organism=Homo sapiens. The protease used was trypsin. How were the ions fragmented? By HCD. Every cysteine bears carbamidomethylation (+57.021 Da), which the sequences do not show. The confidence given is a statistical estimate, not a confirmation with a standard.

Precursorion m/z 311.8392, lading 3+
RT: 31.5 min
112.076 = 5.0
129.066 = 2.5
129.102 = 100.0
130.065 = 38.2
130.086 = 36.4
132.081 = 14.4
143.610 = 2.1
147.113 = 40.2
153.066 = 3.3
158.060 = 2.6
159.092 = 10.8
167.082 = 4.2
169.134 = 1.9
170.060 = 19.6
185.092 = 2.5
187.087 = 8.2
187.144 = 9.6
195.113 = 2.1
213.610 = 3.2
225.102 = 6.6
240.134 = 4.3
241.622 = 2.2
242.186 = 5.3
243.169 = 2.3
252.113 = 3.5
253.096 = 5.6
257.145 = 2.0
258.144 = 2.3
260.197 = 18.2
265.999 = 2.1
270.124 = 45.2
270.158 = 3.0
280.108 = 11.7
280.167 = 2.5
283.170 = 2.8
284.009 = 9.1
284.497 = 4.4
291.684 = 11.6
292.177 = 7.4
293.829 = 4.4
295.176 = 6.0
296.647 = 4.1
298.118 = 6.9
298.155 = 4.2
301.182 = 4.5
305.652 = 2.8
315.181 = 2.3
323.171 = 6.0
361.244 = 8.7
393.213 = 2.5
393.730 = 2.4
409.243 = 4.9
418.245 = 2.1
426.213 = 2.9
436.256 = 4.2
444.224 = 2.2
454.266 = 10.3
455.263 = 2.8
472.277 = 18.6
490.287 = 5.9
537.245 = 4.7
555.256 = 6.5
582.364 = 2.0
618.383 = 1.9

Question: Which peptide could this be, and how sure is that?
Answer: EWKETLK [firm]

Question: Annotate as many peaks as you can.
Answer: y(1)-H2O 129.102 | y(1) 147.113 | y(1)-NH3 130.086 | y(4)-H2O 472.277 | y(2) 260.197 | immonium W 159.092 | y(3) 361.244 | b(2)-H2O 298.118 | b(4)-H2O 555.256 | y(4) 490.287 | y(2)-H2O 242.186 | y(5)-NH3 2+ 301.182 | b(3)-H2O 2+ 213.610 | b(3)-H2O 426.213 | y(6)-H2O 2+ 393.730 | y(2)-NH3 243.169 | b(3) 444.224 | y(5) 618.383

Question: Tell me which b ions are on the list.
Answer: b3.

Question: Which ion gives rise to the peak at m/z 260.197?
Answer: Peak at m/z 260.197, assigned y(2): the last 2 residues (LK), charge 1+.

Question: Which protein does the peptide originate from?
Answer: Nicotinamide/nicotinic acid mononucleotide adenylyltransferase 1 (NMNAT1, Q9HAN9), residues 91 to 97.

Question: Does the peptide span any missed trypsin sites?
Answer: Cleavage was missed after K3, for a total of 1.